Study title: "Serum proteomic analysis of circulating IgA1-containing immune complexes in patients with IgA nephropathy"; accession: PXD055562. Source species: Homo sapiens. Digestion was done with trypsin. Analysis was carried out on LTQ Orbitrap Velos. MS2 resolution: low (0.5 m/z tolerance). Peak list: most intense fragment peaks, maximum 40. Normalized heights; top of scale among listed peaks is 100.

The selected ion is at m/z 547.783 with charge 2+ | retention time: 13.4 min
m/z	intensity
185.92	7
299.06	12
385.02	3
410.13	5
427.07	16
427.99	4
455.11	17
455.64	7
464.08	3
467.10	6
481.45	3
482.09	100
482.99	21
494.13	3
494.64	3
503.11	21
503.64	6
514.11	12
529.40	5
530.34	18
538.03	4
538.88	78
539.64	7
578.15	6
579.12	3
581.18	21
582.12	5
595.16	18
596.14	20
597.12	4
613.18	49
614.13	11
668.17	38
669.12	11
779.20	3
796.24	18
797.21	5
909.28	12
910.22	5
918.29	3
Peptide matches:
  ANLQSVPHASA - 0.99
Mods: none
Chemical formula: C46H75N15O16
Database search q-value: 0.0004
Protein: Apolipoprotein L1 (APOL1, O14791)
Residues: 291-301
Measured neutral mass: 1093.551 Da
Order not shown by the fragments: A1-N2, H8-A9, S10-A11
Ions assigned: 185.92 = b2 | 299.06 = b3 | 385.02 = y4 | 410.13 = b4-17 | 427.07 = b4 | 427.99 = b4 isotope | 455.11 = y9^2 | 464.08 = y5-18 | 482.09 = y5 | 482.99 = y5 isotope | 503.11 = b10^2 or y10-18^2 | 514.11 = b5 | 538.88 = precursor-18^2 | 581.18 = y6 | 582.12 = y6 isotope | 595.16 = b6-18 | 596.14 = b6-17 | 597.12 = b6-17 isotope | 613.18 = b6 | 614.13 = b6 isotope | 668.17 = y7 | 669.12 = y7 isotope | 779.20 = y8-17 | 796.24 = y8 | 797.21 = y8 isotope | 909.28 = y9 | 910.22 = y9 isotope | 918.29 = b9